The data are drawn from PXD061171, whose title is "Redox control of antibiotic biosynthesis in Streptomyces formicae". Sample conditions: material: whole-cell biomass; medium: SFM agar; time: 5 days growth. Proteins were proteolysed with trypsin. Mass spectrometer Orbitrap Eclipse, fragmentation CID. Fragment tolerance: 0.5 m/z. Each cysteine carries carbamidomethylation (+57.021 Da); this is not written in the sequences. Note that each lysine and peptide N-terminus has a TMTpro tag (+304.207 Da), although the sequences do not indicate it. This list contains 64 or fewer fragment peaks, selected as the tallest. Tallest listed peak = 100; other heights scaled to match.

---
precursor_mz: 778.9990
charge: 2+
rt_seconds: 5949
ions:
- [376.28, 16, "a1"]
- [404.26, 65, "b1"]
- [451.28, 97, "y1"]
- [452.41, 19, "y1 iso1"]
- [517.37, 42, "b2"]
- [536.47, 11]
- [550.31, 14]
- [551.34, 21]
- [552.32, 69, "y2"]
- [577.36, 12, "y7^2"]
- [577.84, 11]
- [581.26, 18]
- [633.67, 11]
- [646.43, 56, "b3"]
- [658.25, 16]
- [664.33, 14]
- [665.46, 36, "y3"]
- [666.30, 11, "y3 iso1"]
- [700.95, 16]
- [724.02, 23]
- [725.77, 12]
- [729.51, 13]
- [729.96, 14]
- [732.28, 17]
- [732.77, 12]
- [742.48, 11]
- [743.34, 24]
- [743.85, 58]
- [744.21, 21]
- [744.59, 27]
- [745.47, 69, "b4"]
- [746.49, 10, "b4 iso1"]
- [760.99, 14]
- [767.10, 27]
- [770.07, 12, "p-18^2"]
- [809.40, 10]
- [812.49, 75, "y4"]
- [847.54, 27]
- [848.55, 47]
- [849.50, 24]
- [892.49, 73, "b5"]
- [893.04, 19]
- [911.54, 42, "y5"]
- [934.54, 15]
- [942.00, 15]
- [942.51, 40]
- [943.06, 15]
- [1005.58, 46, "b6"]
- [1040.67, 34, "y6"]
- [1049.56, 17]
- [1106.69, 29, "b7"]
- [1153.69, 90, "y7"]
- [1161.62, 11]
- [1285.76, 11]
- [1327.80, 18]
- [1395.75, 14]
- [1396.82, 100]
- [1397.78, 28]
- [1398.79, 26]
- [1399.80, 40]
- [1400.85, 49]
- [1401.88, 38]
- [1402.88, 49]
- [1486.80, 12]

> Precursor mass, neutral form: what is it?
It comes to 1555.983 Da, via (m/z − 1.00728) × 2.

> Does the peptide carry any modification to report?
No, there is none to report.

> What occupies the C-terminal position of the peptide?
That is lysine (K).

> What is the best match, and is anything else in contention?
VLEVFLTK (0.99)

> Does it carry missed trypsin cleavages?
None.